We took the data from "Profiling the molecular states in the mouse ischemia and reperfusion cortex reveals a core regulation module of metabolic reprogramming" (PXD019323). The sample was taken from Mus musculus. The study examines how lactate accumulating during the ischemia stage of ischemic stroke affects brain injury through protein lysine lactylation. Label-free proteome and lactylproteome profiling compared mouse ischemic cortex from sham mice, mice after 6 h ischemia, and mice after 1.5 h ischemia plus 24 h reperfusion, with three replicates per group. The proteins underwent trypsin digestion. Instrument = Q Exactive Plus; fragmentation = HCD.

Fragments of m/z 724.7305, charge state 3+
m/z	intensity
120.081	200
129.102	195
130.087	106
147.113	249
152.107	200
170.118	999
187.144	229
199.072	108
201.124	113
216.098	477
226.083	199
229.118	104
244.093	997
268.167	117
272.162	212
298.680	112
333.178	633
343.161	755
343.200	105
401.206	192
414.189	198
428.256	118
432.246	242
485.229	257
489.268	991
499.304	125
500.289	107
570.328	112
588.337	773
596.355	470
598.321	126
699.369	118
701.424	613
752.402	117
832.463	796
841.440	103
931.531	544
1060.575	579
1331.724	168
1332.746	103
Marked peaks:
* 129.102 = y1-H2O
* 130.087 = y1-NH3
* 147.113 = y1
* 201.124 = internal EV-CO
* 216.098 = a2
* 226.083 = b2-H2O
* 229.118 = internal EV
* 244.093 = b2
* 272.162 = internal GK(hib)
* 333.178 = y3
* 343.161 = b3
* 343.200 = internal AGK(hib)
* 401.206 = internal GK(hib)E
* 432.246 = y4
* 489.268 = y5
* 570.328 = y6-H2O
* 588.337 = y6
* 598.321 = b6
* 699.369 = b7
* 701.424 = y7
* 752.402 = b8-H2O
* 832.463 = y8
* 841.440 = b9
* 931.531 = y9
* 1060.575 = y10
* 1331.724 = y12
ID: NEVAALTAAGK(hib)EVMIVGVGEK, 0.90
Modifications: hydroxyisobutyrylation on K11
Formula: C94H162N24O32S
Theoretical neutral mass: 2171.1508 Da
Error: +8.7 ppm
Bond coverage: 14 of 20
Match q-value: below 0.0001
Organism: Mus musculus
Measured neutral mass: 2171.170 Da
Order taken from the database: N1-E2, A4-L6, G10-K11, G19-E20